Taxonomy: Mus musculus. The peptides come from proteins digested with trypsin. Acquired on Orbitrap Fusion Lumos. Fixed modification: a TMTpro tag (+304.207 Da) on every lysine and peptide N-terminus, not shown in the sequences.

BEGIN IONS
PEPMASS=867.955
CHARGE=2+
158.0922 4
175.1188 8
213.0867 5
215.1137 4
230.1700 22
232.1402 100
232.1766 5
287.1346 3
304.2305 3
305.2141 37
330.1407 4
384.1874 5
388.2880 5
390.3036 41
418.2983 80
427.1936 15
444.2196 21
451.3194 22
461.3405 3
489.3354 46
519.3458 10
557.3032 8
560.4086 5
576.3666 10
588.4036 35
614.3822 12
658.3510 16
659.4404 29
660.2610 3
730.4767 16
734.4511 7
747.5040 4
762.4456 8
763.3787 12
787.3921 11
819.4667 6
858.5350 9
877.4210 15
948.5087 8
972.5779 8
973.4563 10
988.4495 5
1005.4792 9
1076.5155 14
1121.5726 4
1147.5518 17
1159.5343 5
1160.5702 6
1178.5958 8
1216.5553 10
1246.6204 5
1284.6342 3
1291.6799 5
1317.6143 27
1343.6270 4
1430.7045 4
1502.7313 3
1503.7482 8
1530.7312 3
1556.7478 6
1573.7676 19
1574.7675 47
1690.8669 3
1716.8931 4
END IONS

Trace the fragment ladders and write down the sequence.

The precursor ion at m/z 867.955 carries charge 2+, so its neutral mass is 1733.895 Da.

Start at 19.018 (water plus a proton) and follow the y series from the C-terminus:
y1 175.1188: +156.1010 = R
y2 232.1402: +57.0214 = G
y4 444.2196: +212.0794 = a mass that would fit D + P
y5 557.3032: +113.0836 = L/I
y6 658.3510: +101.0478 = T
y7 787.3921: +129.0411 = E
y(n) 973.4563: +186.0642 = a mass that would fit W, or A + D, or E + G
y(n) 1159.5343: +186.0780 = W
y(n) 1216.5553: +57.0210 = G
y(n) 1317.6143: +101.0590 = T
Whole peptide (MH+) minus the last y ion: 417.29 = L/I with the terminal +304.21

b series | from N-terminus | start H+ (1.007):
b1 418.2983: +417.2910 = L/I with the terminal +304.21
b2 519.3458: +101.0475 = T
b3 576.3666: +57.0208 = G
b4 762.4456: +186.0790 = W
b5 819.4667: +57.0211 = G
b6 948.5087: +129.0420 = E
b8 1178.5958: +230.0871 = a mass that would fit E + T
b9 1291.6799: +113.0841 = L/I

From these steps alone: LTGWGEETL[212.0794 Da]GR. L stands for leucine or isoleucine, which have the same mass.

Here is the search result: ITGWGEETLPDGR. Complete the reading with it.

212.0794: PD, 212.080 by calculation
The whole peptide comes to 1733.891 Da, against 1733.895 measured.

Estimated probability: 99%
Fragment assignments: 158.0922 [y1-NH3], 175.1188 [y1], 213.0867 [int. PD], 215.1137 [y2-NH3], 232.1402 [y2], 305.2141 [intact tag], 330.1407 [y3-NH3], 390.3036 [a1], 418.2983 [b1], 427.1936 [y4-NH3], 444.2196 [y4], 519.3458 [b2], 557.3032 [y5], 576.3666 [b3], 658.3510 [y6], 734.4511 [a4], 762.4456 [b4], 787.3921 [y7], 819.4667 [b5], 948.5087 [b6], 973.4563 [y9], 1159.5343 [y10], 1178.5958 [b8], 1216.5553 [y11], 1291.6799 [b9], 1317.6143 [y12]